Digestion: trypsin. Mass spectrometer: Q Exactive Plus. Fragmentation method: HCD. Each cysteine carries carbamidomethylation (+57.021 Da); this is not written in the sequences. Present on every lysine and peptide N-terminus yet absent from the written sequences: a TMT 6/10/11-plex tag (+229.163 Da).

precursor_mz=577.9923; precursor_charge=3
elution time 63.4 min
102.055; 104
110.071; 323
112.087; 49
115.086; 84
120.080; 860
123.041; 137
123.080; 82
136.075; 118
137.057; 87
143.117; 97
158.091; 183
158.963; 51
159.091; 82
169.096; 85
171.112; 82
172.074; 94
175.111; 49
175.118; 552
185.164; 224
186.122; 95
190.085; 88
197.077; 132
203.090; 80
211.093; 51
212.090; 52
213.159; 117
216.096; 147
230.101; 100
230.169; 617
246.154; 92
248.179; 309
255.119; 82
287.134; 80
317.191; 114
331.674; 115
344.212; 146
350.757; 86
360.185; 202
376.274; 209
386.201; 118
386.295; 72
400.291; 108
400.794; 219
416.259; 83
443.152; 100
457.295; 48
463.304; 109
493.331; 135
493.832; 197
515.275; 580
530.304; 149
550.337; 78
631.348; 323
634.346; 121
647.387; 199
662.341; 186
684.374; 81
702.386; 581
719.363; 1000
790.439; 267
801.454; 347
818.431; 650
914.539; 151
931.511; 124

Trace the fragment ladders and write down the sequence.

The precursor is at m/z 577.9923, its charge is 3+, and its neutral mass is 1730.955 Da.

Take water plus a proton (19.018) as the start and read the y series from the C-terminus:
y1 175.118: +156.100 = R
y2 246.154: +71.036 = A
y3 317.191: +71.037 = A
y4 416.259: +99.068 = V
y5 530.304: +114.045 = N
y6 631.348: +101.044 = T
y7 702.386: +71.038 = A
y8 801.454: +99.068 = V
y9 914.539: +113.085 = L/I
The gap from the last y ion to the whole peptide (MH+) is 817.42, which corresponds to a gap, not read here

b series read N-terminus first; origin at a proton (1.007):
b1 344.212: +343.205 = N with the terminal +229.16
b3 515.275: +171.063 = a gap, perhaps G + N
b4 662.341: +147.066 = F
b5 719.363: +57.022 = G
b6 818.431: +99.068 = V
b7 931.511: +113.080 = L/I

Putting the steps together: N[gap 171.063]FGVLVATNVAAR. This is not a full sequence. I and L are not distinguished.

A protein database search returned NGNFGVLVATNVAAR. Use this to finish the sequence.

171.063: GN, 171.064 by calculation
Its calculated mass is 1730.963 Da, and the precursor gives 1730.955.

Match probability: 99%
Peak annotations: y1 at 175.118 | y2 at 246.154 | y3 at 317.191 | y4 at 416.259 | y5 at 530.304 | y6 at 631.348 | y7 at 702.386 | y8 at 801.454 | y9 at 914.539 | b1 at 344.212 | b3 at 515.275 | b4 at 662.341 | b5 at 719.363 | b6 at 818.431 | b7 at 931.511 | y1-NH3 at 158.091 | y7-H2O at 684.374 | a4 at 634.346 | a6 at 790.439 | internal-VA-CO at 143.117 | internal-VA at 171.112 | internal-VL-CO at 185.164 | internal-VL at 213.159 | internal-TN at 216.096 | internal-ATN at 287.134 | internal-VATN at 386.201 | imm. R-NH3 at 112.087 | imm. F at 120.080 | whole tag at 230.169